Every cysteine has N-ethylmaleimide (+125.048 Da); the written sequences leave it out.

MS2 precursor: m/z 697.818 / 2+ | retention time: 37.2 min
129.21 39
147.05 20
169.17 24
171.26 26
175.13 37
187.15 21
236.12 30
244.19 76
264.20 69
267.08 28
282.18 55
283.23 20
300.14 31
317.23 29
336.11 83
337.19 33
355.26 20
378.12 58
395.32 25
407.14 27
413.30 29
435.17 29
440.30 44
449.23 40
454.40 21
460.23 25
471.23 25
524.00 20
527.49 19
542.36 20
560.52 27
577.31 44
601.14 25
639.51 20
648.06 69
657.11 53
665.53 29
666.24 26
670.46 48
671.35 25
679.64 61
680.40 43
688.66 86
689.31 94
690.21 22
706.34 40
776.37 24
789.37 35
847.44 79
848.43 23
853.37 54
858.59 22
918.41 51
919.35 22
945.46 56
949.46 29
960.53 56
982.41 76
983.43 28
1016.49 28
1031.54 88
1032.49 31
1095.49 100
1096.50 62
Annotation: y1 175.13; y3 317.23; y5 577.31; y6 706.34; y7 853.37; y8 982.41; y9 1095.49; b2 300.14; b3 413.30; b4 542.36; b7 949.46; b2-H2O 282.18; b3-H2O 395.32; p-H2O++ 688.66; y8 isotope 983.43; y9 isotope 1096.50
Possible sequences:
1) [Acetyl]-EKLEM[Oxidation]EMEAAR (prob. 0.85)
Modified residues: acetylation on the N-terminus and oxidation on M5
Elemental formula: C56H95N15O22S2
Explained intensity: 29%
Measured neutral mass: 1393.621 Da

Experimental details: The study covers Homo sapiens and Mus musculus. The study asks whether disrupting selenocysteine metabolism upstream of GPX4 drives oxidative cell death, measuring protein S-cysteinylation. PSTK-knockout human HT-1080 cells and Txnrd1-knockout mouse Pfa1 cells were treated with or without buthionine sulfoximine to deplete glutathione, in the presence of liproxstatin-1, and cysteinylated, NEM-capped and unmodified cysteines were quantified in the same run. Protease for the digest: trypsin. Spectra from Orbitrap Fusion Lumos, fragmentation method HCD. Fragment m/z values are accurate only to about 0.5.